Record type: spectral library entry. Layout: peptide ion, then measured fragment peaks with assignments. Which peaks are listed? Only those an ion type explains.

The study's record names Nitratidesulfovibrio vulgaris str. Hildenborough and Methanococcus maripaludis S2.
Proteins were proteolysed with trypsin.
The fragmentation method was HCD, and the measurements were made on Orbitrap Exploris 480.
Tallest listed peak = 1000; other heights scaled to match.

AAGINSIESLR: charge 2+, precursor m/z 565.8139
112.088 = 12 <immonium R-NH3>
115.087 = 131 <a2>
143.082 = 126 <b2>
143.118 = 222 <int GI-CO>
171.113 = 42 <int GI>
173.130 = 12 <int SI-CO>
175.119 = 106 <y1>
183.115 = 13 <int SI-H2O>
200.105 = 194 <b3>
200.141 = 132 <int IN-CO>
201.125 = 13 <int SI>
202.084 = 20 <int NS>
228.135 = 59 <int IN>
242.151 = 18 <int AGI>
285.157 = 25 <int GIN>
285.192 = 190 <a4>
288.204 = 33 <y2>
313.186 = 34 <b4>
315.168 = 14 <int INS>
375.236 = 89 <y3>
400.718 = 19 <y7-H2O 2+>
409.725 = 13 <y7 2+>
444.210 = 26 <int NSIE>
485.770 = 25 <y9-H2O 2+>
486.266 = 33 <y4-H2O>
487.256 = 12 <y4-NH3>
497.237 = 14 <b6-NH3>
504.279 = 234 <y4>
556.810 = 137 <parent-H2O 2+>
599.351 = 13 <y5-H2O>
617.363 = 179 <y5>
686.389 = 19 <y6-H2O>
704.395 = 332 <y6>
800.432 = 51 <y7-H2O>
801.413 = 122 <y7-NH3>
818.438 = 1000 <y7>
931.522 = 64 <y8>
971.525 = 32 <y9-NH3>
988.544 = 292 <y9>
1059.575 = 18 <y10>
Reliability: 99%

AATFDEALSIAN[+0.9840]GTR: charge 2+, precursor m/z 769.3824
115.087 = 76 <a2>
120.081 = 217 <immonium F>
143.082 = 112 <b2>
175.120 = 128 <y1>
221.129 = 133 <int TF-CO>
226.121 = 196 <b3-H2O>
244.132 = 251 <b3>
249.125 = 60 <int TF>
263.104 = 51 <int FD>
316.115 = 84 <int DEA>
333.190 = 445 <y3>
364.152 = 150 <int TFD>
373.187 = 73 <b4-H2O>
392.146 = 62 <int FDE>
448.217 = 307 <y4>
463.183 = 67 <int FDEA>
488.215 = 91 <b5-H2O>
506.228 = 67 <b5>
519.255 = 454 <y5>
617.262 = 119 <b6-H2O>
632.341 = 290 <y6>
635.270 = 83 <b6>
688.295 = 102 <b7-H2O>
706.304 = 87 <b7>
719.372 = 1000 <y7>
832.456 = 676 <y8>
888.419 = 48 <b9-H2O>
903.494 = 553 <y9>
1032.537 = 352 <y10>
1147.565 = 599 <y11>
1294.644 = 236 <y12>
1395.678 = 55 <y13>
Reliability: 99%

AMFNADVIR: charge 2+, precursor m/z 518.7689
104.053 = 48 <immonium M>
120.081 = 337 <immonium F>
175.090 = 472 <a2>
175.119 = 88 <y1>
186.089 = 13 <int NA>
203.085 = 207 <b2>
234.126 = 14 <int FN-CO>
251.122 = 63 <int MF-CO>
262.119 = 83 <int FN>
271.179 = 17 <y2-NH3>
279.119 = 14 <int MF>
288.204 = 54 <y2>
333.158 = 20 <int FNA>
350.152 = 24 <b3>
370.247 = 11 <y3-NH3>
387.272 = 174 <y3>
393.163 = 11 <int MFN>
409.217 = 19 <y7-NH3 2+>
417.729 = 27 <y7 2+>
448.183 = 20 <int FNAD>
474.738 = 13 <y8-NH3 2+>
485.273 = 11 <y4-NH3>
502.300 = 175 <y4>
573.337 = 348 <y5>
670.356 = 98 <y6-NH3>
687.380 = 639 <y6>
816.442 = 13 <y7-H2O>
817.423 = 87 <y7-NH3>
834.449 = 1000 <y7>
965.486 = 30 <y8>
Reliability: 99%

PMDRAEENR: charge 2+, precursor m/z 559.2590
112.087 = 84 <immonium R-NH3>
158.093 = 83 <y1-NH3>
175.120 = 579 <y1>
201.107 = 474 <a2>
229.101 = 971 <b2>
272.136 = 72 <y2-NH3>
289.163 = 555 <y2>
387.698 = 448 <y6 2+>
418.206 = 136 <y3>
445.212 = 62 <y7 2+>
500.231 = 62 <b4>
510.728 = 92 <y8 2+>
529.235 = 86 <y4-H2O>
547.249 = 58 <y4>
550.745 = 1000 <parent-NH3 2+>
618.286 = 144 <y5>
700.311 = 164 <b6>
801.359 = 118 <a7>
829.355 = 505 <b7>
872.389 = 197 <y7-NH3>
943.401 = 179 <b8>
1003.430 = 176 <y8-NH3>
Reliability: 99%

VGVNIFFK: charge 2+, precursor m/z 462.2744
120.081 = 120 <immonium F>
129.102 = 359 <a2>
130.087 = 52 <y1-NH3>
147.113 = 130 <y1>
157.098 = 171 <b2>
200.140 = 50 <int NI-CO>
214.120 = 36 <int VN>
228.135 = 58 <int NI>
256.166 = 25 <b3>
261.161 = 43 <int IF>
271.142 = 123 <int GVN>
276.172 = 26 <y2-H2O>
294.181 = 175 <y2>
327.205 = 25 <int VNI>
370.207 = 26 <b4>
375.204 = 100 <int NIF>
384.225 = 133 <y6 2+>
441.251 = 328 <y3>
554.334 = 93 <y4>
668.379 = 351 <y5>
767.443 = 210 <y6>
824.468 = 1000 <y7>
Reliability: 99%